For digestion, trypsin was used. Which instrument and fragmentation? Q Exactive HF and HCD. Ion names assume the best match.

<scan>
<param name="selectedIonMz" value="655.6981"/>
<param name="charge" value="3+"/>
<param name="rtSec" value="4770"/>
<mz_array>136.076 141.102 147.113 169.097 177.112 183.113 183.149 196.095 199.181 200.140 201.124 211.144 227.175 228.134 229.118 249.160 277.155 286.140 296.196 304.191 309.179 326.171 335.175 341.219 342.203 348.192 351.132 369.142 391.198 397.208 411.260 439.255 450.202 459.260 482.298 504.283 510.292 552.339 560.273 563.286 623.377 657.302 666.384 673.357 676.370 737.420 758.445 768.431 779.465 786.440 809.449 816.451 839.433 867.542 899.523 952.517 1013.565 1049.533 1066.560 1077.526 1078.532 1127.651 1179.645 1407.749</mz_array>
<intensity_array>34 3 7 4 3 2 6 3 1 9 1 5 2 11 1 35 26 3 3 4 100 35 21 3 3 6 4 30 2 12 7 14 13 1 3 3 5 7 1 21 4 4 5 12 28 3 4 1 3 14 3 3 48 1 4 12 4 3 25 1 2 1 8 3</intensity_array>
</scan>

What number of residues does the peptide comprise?
The peptide is 17 residues long.

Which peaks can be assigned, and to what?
{"839.433": "y7", "326.171": "internal-PLD", "249.160": "a2", "136.076": "imm(Y)", "676.370": "y6", "277.155": "b2", "1066.560": "y9", "335.175": "y3", "563.286": "y5", "439.255": "internal-PLDI", "786.440": "b7", "450.202": "y4", "952.517": "y8", "673.357": "b6", "397.208": "internal-APLD", "228.134": "internal-IN", "200.140": "internal-IN-CO", "1179.645": "y10", "147.113": "y1", "552.339": "internal-PLDII", "183.149": "internal-PL-CO", "348.192": "b3", "211.144": "internal-PL", "666.384": "internal-PLDIIN", "758.445": "a7", "169.097": "internal-AP", "899.523": "b8", "1013.565": "b9", "1407.749": "y12", "141.102": "internal-AP-CO", "286.140": "internal-LDG", "1049.533": "y9-NH3", "341.219": "internal-IIN", "504.283": "internal-INIY", "809.449": "y14^2+", "342.203": "internal-LDI", "227.175": "internal-II", "391.198": "internal-NIY", "199.181": "internal-II-CO", "201.124": "internal-LD-CO", "229.118": "internal-LD", "768.431": "b7-H2O"}

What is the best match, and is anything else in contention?
LYAPLDIINIYLLDGMK (confidence 0.99)

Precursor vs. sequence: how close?
Error +1.6 ppm vs. calculated m/z 655.6970.

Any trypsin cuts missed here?
None.

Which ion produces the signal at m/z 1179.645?
What appears at m/z 1179.645 is y10, namely the last 10 residues (INIYLLDGMK), charge 1+.